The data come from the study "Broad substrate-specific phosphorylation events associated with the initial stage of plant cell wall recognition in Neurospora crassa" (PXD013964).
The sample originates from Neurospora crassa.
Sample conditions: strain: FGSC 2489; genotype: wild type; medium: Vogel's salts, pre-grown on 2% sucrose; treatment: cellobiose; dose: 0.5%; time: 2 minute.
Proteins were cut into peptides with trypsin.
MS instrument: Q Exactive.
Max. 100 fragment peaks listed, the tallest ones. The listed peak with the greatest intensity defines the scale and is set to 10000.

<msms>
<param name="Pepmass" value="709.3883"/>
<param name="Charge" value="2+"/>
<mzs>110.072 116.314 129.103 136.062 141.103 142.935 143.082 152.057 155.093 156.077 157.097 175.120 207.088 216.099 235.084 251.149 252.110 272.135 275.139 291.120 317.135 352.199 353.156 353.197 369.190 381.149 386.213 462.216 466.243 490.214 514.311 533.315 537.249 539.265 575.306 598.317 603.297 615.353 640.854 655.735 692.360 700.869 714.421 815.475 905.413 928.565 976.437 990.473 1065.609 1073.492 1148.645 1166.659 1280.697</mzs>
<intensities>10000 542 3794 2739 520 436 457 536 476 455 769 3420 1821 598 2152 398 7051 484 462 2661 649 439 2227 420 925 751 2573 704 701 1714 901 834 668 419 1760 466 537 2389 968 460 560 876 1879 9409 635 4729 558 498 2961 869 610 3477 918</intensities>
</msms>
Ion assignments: 110.072: imm(H); 175.120: y1+; 216.099: NT internal; 235.084: b2-NH3+; 251.149: HI internal; 252.110: b2+; 272.135: y2-NH3+; 352.199: THI internal; 353.156: b3+; 369.190: y3-NH3+; 386.213: y3+; 462.216: a4+; 490.214: b4+; 514.311: y4+; 533.315: y9++; 575.306: a5+; 603.297: b5+; 615.353: y5+; 640.854: y11++; 700.869: precursor-NH3++; 714.421: y6+; 815.475: y7+; 928.565: y8+; 1065.609: y9+; 1148.645: y10-H2O+; 1166.659: y10+; 1280.697: y11+
Top candidate: HNTHITVTKPNR [99%]
Mods: none; Formula: C60H100N22O18; Theoretical neutral mass: 1416.7586 Da; Intensity explained: 74%; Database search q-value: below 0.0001; Protein match: Small ribosomal subunit protein uS11m (mrps18, Q7SGU0); Taxon: Neurospora crassa; Order taken from the database: P10-N11